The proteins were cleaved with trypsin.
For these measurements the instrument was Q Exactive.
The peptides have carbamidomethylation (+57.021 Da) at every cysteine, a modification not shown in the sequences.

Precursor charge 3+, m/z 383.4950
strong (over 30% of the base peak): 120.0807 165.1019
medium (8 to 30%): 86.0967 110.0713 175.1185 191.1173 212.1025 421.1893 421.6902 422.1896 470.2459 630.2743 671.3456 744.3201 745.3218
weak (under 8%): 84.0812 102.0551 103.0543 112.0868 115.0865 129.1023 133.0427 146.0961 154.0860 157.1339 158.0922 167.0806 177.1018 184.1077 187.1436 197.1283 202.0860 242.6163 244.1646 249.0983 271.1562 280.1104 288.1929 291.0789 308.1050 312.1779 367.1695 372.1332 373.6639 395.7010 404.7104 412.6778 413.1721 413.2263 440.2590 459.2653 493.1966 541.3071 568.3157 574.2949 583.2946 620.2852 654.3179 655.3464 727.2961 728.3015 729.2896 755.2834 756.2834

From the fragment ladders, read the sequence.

The precursor ion at m/z 383.4950 carries charge 3+, so its neutral mass is 1147.463 Da.

y ladder, read from the C-terminal end, beginning with water plus a proton (19.018):
y1 175.1185: +156.1007 = R
y2 312.1779: +137.0594 = H
y3 413.2263: +101.0484 = T
y4 470.2459: +57.0196 = G
y5 630.2743: +160.0284 = C(+57.02)
y6 744.3201: +114.0458 = N
MH+ minus the last y ion: 404.15 = an open gap

What the steps support is (404.15 Da)NCGTHR; they leave the rest open.

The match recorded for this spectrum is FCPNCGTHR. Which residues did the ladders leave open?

404.15 Da is FC[+57.0215]P, whose residues add up to 404.152.
Whole peptide: calculated 1147.465 Da, measured 1147.463.

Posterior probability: 99%
Explained peaks:
120.0807 → F immonium
175.1185 → y1
110.0713 → H immonium
630.2743 → y5
744.3201 → y6
470.2459 → y4
421.1893 → y7++
133.0427 → C(cam) immonium
312.1779 → y2
308.1050 → b2
280.1104 → a2
727.2961 → y6-NH3
412.6778 → y7-NH3++
112.0868 → R-NH3 immonium
158.0922 → y1-NH3
372.1332 → int CPN
413.2263 → y3